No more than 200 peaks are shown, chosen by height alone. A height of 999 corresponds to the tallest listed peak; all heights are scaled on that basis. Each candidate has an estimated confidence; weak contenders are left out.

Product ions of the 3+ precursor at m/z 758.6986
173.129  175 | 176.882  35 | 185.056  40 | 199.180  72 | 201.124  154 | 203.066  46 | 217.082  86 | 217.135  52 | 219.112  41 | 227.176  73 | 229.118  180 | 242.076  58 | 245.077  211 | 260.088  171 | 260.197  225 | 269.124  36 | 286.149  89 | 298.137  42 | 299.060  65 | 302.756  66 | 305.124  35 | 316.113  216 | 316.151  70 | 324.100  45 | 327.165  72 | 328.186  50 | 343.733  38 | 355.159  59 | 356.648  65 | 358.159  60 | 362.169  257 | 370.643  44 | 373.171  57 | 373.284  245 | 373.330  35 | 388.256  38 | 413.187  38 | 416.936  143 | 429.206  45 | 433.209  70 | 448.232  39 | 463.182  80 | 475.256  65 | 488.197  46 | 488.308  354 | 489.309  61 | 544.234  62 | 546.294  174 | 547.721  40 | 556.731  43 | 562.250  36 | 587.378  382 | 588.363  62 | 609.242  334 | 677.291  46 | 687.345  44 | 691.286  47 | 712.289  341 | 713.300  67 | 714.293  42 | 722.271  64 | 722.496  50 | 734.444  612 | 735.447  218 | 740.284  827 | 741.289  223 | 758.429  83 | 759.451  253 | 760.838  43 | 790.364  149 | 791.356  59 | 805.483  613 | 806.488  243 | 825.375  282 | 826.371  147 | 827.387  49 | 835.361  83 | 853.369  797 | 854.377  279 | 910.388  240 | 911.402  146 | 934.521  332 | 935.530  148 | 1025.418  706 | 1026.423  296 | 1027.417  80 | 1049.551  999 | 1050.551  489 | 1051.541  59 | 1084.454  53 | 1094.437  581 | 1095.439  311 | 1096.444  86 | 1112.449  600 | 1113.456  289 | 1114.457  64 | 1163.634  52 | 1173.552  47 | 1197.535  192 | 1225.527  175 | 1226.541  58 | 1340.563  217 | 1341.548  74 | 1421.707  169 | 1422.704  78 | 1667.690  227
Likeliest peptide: ERYC[Carbamidomethyl]MIGDSLDEAFVDLIK [0.99]
Molecular formula: C99H156N24O33S2
Precursor error: +1.4 ppm
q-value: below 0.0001
Protein match: Tropomyosin-1, isoforms 33/34 (Tm1, P49455)
Precursor neutral mass: 2273.074 Da
Fragment assignments: int SL-CO at 173.129; int DS-H2O at 185.056; int LI-CO at 199.180; int SL at 201.124; int DS at 203.066; int DE-CO at 217.082; int AF at 219.112; int LI at 227.176; int LD at 229.118; int GDS-H2O at 242.076; int DE at 245.077; int GDS at 260.088; y2 at 260.197; b2-NH3 at 269.124; b2 at 286.149; int DSL-H2O at 298.137; b4^2 at 305.124; int DEA at 316.113; int DSL at 316.151; int YC[Carbamidomethyl] at 324.100; int VDL at 328.186; int LDE at 358.159; int FVD at 362.169; b5^2 at 370.643; int IGDS at 373.171; y3 at 373.284; int AFVD at 433.209; int DEAF at 463.182; int FVDL at 475.256; y4 at 488.308; y4 M+1 at 489.309; b9-H2O^2 at 547.721; b9^2 at 556.731; y5 at 587.378; b4 at 609.242; a5 at 712.289; b5-H2O at 722.271; y6 at 734.444; y6 M+1 at 735.447; b5 at 740.284; b5 M+1 at 741.289; y7 at 805.483; y7 M+1 at 806.488; a6 at 825.375; b6-H2O at 835.361; b6 at 853.369; b6 M+1 at 854.377; b7 at 910.388; y8 at 934.521; y8 M+1 at 935.530; b8 at 1025.418; b8 M+1 at 1026.423; y9 at 1049.551; y9 M+1 at 1050.551; a9 at 1084.454; b9-H2O at 1094.437; b9-H2O M+1 at 1095.439; b9-H2O M+2 at 1096.444; b9 at 1112.449; b9 M+1 at 1113.456; b9 M+2 at 1114.457; a10 at 1197.535; b10 at 1225.527; b11 at 1340.563; y13 at 1421.707; y13 M+1 at 1422.704

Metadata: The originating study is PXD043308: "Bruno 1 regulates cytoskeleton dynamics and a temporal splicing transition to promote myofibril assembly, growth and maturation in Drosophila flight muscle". Taxon: Drosophila melanogaster. Experimental condition: material: flight muscle. Digest: trypsin. These are HCD spectra acquired on Q Exactive HF.